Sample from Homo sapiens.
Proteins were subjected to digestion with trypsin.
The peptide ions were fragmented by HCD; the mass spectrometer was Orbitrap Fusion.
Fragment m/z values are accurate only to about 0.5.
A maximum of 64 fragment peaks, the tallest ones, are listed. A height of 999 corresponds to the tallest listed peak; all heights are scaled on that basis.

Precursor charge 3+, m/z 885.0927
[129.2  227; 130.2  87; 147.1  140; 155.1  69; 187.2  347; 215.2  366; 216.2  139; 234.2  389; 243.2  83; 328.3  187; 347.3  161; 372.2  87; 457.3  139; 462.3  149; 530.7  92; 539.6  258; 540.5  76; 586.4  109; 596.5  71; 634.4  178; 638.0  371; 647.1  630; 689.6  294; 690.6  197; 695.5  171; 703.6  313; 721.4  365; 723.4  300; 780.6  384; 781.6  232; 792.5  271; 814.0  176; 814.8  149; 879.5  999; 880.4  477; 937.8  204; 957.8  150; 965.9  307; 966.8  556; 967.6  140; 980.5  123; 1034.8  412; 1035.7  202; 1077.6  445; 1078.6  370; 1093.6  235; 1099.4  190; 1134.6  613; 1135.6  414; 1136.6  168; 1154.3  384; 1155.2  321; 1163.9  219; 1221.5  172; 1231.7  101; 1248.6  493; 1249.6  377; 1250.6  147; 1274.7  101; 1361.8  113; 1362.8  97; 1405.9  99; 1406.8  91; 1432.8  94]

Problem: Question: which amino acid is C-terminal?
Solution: Lysine (K).

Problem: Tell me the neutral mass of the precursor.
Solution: First m/z − 1.00728, then × 3: 2652.256 Da.

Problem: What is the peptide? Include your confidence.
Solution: DVIEEHGPSEKAINGPTSASGDDISK
Certainty: firm
Alternatives: -

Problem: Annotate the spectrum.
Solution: 129.2 = y1-H2O; 147.1 = y1; 187.2 = a2; 215.2 = b2; 234.2 = y2; 328.3 = b3; 347.3 = y3; 457.3 = b4; 462.3 = y4; 539.6 = y11^2; 586.4 = b5; 634.4 = y6; 647.1 = b12^2; 703.6 = b13^2; 721.4 = y7; 723.4 = b6; 792.5 = y8; 814.0 = y24^3; 879.5 = y9; 880.4 = y9 M+1; 937.8 = y19^2; 965.9 = y20^2; 980.5 = y10; 1034.8 = y21^2; 1077.6 = y11; 1078.6 = y11 M+1; 1093.6 = b10; 1099.4 = y22^2; 1134.6 = y12; 1135.6 = y12 M+1; 1154.3 = b23^2; 1163.9 = y23^2; 1221.5 = b11; 1231.7 = y13-NH3; 1248.6 = y13; 1249.6 = y13 M+1; 1274.7 = b12-H2O; 1361.8 = y14; 1362.8 = y14 M+1; 1405.9 = b13; 1406.8 = b13 M+1; 1432.8 = y15

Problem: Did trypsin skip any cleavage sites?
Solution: 1, C-terminal to K11.

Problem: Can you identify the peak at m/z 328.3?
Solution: You are looking at b3 at m/z 328.3, which corresponds to the first 3 residues (DVI), charge 1+.